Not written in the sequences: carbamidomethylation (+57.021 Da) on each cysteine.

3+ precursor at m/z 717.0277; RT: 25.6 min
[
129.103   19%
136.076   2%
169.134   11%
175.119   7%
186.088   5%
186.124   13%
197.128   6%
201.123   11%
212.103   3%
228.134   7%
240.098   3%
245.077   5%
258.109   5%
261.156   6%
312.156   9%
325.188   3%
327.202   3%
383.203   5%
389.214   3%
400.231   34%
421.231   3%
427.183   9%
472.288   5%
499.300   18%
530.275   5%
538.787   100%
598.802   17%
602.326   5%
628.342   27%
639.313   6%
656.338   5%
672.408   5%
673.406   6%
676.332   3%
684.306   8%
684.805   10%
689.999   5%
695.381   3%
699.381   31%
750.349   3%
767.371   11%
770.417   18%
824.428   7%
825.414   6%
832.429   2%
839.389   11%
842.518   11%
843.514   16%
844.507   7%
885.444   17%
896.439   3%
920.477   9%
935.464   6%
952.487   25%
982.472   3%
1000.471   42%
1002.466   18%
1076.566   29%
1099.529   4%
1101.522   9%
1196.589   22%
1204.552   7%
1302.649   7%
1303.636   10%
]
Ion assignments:
175.119  y1 +R
400.231  y3 +PQ
499.300  y4 +V
628.342  y5 +E
699.381  y6 +A
770.417  y7 +A
885.444  y8 +D
1000.471  y9 +D
1196.589  y11 +PV
598.802  y11++
186.124  b2 +GK
695.381  b7
824.428  b8 +E
952.487  b9 +Q
383.203  y3-NH3
935.464  b9-NH3
169.134  internal PV-CO
186.088  internal GQ
197.128  internal PV
212.103  internal PN
228.134  internal NI
240.098  internal QE-H2O
258.109  internal QE
312.156  internal PVD
325.188  internal PNI
427.183  internal PVDD
639.313  internal PNIGQE
ID: GKPNIGQEQPVDDAAEVPQR as its M+1 isotope
Confidence: 90%
Modifications: none; Elemental formula: C90H146N28O33; Share of listed intensity explained: 49%; Cleavages seen: 12 of 19; Taxon: Homo sapiens; Neutral mass: 2148.061 Da (M+1 peak)

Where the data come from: Organism(s): Homo sapiens. The peptides result from digestion with trypsin. The data were collected using HCD fragmentation.